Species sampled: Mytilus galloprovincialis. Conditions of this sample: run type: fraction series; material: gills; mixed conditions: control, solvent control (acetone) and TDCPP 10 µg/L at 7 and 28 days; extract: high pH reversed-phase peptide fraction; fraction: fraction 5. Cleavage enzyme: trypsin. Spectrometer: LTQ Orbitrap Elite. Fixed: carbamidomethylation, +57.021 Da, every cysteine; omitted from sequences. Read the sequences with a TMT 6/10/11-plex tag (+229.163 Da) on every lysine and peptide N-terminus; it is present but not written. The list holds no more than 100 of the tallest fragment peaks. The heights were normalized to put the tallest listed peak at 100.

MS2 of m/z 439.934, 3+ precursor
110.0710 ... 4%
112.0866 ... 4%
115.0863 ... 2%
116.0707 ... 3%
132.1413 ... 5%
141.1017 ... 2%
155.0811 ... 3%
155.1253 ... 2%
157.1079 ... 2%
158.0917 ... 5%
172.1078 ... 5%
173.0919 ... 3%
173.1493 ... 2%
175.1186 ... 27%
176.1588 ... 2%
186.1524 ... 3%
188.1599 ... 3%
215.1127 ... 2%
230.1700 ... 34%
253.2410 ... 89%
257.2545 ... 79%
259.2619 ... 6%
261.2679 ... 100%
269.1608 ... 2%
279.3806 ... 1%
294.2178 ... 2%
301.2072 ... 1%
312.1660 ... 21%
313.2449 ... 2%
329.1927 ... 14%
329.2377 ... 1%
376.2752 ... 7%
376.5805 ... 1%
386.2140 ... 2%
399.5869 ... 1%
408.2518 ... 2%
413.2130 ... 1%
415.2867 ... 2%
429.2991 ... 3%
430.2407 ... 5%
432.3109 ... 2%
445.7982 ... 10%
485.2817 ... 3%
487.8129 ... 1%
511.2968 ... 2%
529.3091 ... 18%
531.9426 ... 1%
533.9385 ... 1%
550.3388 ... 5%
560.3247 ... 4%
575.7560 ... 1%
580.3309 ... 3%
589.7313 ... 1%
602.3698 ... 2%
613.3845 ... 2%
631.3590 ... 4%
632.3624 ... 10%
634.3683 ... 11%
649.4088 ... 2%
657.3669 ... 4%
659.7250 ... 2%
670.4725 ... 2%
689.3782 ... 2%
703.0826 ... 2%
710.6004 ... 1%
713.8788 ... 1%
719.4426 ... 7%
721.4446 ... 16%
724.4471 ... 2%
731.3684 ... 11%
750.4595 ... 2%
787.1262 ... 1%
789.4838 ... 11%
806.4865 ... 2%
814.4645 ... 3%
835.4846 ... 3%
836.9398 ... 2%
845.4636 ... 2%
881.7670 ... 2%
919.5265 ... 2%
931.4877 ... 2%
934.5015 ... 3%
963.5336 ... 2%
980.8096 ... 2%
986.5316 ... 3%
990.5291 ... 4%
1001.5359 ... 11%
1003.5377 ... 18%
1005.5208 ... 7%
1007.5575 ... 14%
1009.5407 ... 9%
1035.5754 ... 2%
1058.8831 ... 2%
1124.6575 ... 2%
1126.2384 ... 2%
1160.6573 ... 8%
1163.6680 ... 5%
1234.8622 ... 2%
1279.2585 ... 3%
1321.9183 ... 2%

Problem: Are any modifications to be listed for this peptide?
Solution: No, none.

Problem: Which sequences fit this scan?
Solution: KSDVTPGR
Certainty: very likely
Competing matches: none found

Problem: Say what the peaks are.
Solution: immonium R-NH3 = 112.0866, y1-H2O = 157.1079, y1-NH3 = 158.0917, y1 = 175.1186, y2-NH3 = 215.1127, cleaved tag = 230.1700, b1++ = 294.2178, y3-NH3 = 312.1660, y3 = 329.1927, y4-NH3 = 413.2130, y4 = 430.2407, y5-H2O = 511.2968, y5 = 529.3091, y7 = 731.3684, b3 = 789.4838

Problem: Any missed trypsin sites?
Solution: 1 altogether: after K1.